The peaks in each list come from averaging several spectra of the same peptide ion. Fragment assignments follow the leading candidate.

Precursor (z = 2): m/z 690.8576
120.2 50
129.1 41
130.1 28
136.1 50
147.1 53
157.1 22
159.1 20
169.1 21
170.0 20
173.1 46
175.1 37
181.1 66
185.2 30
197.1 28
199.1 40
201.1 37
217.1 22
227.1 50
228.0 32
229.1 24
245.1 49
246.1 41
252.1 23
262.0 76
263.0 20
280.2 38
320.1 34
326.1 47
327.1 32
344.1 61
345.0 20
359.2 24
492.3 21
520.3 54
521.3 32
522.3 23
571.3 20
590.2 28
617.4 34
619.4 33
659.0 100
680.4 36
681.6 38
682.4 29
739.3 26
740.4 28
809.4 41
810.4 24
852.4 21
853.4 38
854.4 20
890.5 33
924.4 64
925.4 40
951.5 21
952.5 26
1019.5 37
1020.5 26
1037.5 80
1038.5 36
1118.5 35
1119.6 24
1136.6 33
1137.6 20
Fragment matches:
y1-H2O: 129.1
Imm-Y: 136.1
y1: 147.1
a2: 217.1
b2-H2O: 227.1
b2: 245.1
b3-H2O: 326.1
b3: 344.1
y3: 359.2
y4: 522.3
y11++: 617.4
y6: 680.4
p-H2O++: 681.6
y7: 809.4
y7 isotope: 810.4
y8: 924.4
y8 isotope: 925.4
y9: 1037.5
y9 isotope: 1038.5
y10: 1136.6
y10 isotope: 1137.6
Potential peptides:
  M[Oxidation]PVLDEASYLVK | 99%
Modifications: oxidation on M1
Intensity explained: 38%
Residues whose order the peaks leave open: A7-S8, L10-V11

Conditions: The sample comes from Zea mays. Fragmentation method: HCD. Fragment masses are of low resolution, good to about 0.5 m/z.